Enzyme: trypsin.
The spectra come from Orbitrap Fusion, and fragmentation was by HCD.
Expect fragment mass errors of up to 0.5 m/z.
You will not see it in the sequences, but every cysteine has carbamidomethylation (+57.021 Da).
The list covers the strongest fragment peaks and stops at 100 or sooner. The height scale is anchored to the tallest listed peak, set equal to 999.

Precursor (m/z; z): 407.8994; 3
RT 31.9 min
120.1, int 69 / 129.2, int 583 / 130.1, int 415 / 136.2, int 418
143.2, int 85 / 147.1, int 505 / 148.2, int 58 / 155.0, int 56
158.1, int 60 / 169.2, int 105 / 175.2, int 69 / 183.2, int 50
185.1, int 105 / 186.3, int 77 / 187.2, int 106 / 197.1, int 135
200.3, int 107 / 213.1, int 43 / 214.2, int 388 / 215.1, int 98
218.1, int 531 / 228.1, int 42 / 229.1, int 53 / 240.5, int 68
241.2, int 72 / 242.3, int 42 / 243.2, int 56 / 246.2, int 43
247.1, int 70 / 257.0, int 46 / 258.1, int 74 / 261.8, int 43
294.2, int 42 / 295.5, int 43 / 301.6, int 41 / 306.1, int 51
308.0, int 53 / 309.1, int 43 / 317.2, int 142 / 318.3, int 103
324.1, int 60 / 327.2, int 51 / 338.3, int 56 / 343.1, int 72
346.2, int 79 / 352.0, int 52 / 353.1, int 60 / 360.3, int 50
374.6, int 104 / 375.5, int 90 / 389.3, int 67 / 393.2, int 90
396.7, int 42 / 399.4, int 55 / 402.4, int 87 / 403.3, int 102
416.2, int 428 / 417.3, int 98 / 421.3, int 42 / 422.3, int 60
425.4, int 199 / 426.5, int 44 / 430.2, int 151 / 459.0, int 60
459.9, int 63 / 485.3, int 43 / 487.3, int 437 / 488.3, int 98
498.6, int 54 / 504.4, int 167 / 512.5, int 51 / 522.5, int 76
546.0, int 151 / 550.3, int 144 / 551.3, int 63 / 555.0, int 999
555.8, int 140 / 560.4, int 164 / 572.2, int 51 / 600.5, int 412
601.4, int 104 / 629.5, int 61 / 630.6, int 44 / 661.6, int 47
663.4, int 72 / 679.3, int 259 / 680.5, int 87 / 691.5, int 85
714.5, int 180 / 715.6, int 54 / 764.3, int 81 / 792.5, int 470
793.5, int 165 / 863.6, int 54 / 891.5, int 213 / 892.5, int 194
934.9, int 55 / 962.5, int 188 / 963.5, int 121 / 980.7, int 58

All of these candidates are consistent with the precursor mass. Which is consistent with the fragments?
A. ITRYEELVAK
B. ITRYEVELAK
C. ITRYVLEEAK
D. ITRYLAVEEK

Option A, ITRYEELVAK. Matching the b and y ions to the spectrum gives 12 for A, 10 for B, 9 for C and 7 for D.

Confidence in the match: 99%
Annotation:
  147.1 y_1
  218.1 y_2
  317.2 y_3
  430.2 y_4
  504.4 y_8++
  555.0 y_9++
  663.4 b_5
  792.5 b_6
  396.7 b_6++
  197.1 b_2-H2O
  187.2 a_2
  136.2 imm. Y
  793.5 b_6 M+1